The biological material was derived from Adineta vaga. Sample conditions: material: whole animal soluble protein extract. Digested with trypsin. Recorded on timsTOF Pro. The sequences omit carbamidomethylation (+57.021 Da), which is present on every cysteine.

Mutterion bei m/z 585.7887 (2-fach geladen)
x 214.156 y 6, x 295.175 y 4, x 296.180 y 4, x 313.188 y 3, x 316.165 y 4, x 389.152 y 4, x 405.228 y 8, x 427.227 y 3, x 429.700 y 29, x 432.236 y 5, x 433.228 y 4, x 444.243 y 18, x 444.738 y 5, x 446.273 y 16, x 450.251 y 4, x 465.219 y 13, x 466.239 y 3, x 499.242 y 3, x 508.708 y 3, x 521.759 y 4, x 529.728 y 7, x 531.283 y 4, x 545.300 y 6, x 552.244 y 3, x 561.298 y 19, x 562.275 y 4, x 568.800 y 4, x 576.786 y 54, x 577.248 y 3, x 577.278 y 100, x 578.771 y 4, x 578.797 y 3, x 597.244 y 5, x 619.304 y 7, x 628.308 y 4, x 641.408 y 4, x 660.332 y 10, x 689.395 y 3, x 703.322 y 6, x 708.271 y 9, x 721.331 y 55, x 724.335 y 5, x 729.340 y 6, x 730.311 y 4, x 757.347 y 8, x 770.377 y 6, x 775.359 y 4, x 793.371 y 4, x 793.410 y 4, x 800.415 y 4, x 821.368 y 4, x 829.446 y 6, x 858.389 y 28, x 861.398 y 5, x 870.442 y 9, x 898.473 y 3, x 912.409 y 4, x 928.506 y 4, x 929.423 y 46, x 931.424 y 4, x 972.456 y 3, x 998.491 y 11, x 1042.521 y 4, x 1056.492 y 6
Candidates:
#1 QIAHCDIASR (favoured)
#2 QIAHCDLASR (outside chance)
Leucine and isoleucine cannot be told apart here.
Observed mass: 1169.563 Da
Interpreted peaks (first sequence): 214.16: a(2); 295.18: b(3)-H2O; 313.19: b(3); 316.17: y(3)-NH3; 389.15: CDI internal; 429.70: y(7)²⁺; 432.24: b(4)-H2O; 433.23: b(4)-NH3; 446.27: y(4); 450.25: b(4); 465.22: y(8)²⁺; 521.76: y(9)²⁺; 561.30: y(5); 576.79: prec-H2O²⁺; 577.28: prec-NH3²⁺; 703.32: y(6)-H2O; 708.27: b(6)-NH3; 721.33: y(6); 821.37: b(7)-NH3; 858.39: y(7); 912.41: y(8)-NH3; 929.42: y(8); 1042.52: y(9)